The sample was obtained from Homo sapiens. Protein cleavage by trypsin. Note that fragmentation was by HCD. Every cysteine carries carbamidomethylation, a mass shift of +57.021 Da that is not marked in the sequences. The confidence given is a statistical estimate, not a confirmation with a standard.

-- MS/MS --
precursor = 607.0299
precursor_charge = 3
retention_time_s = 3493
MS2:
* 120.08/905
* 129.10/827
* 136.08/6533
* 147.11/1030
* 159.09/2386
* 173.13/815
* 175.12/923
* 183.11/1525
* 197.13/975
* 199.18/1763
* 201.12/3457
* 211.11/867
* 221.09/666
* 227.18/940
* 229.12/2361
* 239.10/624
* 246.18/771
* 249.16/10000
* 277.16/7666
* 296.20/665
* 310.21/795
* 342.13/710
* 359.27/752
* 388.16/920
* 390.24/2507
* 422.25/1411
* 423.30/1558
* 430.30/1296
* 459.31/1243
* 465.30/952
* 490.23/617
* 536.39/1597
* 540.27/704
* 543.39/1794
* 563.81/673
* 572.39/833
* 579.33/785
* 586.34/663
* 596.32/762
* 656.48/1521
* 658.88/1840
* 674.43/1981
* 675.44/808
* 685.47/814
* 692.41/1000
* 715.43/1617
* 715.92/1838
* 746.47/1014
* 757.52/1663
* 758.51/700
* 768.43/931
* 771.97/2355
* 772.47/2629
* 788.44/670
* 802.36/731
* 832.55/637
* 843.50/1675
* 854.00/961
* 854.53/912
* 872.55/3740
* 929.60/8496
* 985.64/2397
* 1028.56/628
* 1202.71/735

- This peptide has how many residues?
  Its length is 15 residues.

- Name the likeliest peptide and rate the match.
  IYLINSWPFLLGKVR [very strong]

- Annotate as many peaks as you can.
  [(249.16, "a2"), (929.60, "y8"), (277.16, "b2"), (136.08, "Y immonium"), (772.47, "y13^2 M+1"), (390.24, "b3"), (159.09, "W immonium"), (771.97, "y13^2"), (658.88, "y11^2"), (715.92, "y12^2 M+1"), (199.18, "int(LI-CO)"), (715.43, "y12^2"), (459.31, "y4"), (465.30, "y8^2"), (227.18, "int(LI)"), (175.12, "y1"), (388.16, "int(NSW)"), (120.08, "F immonium"), (572.39, "y5"), (1202.71, "y10"), (832.55, "y7")]

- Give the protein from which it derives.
  Folliculin (FLCN, Q8NFG4), residues 180 to 194.

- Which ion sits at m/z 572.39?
  m/z 572.39 represents y5, namely the last 5 residues (LGKVR), charge 1+.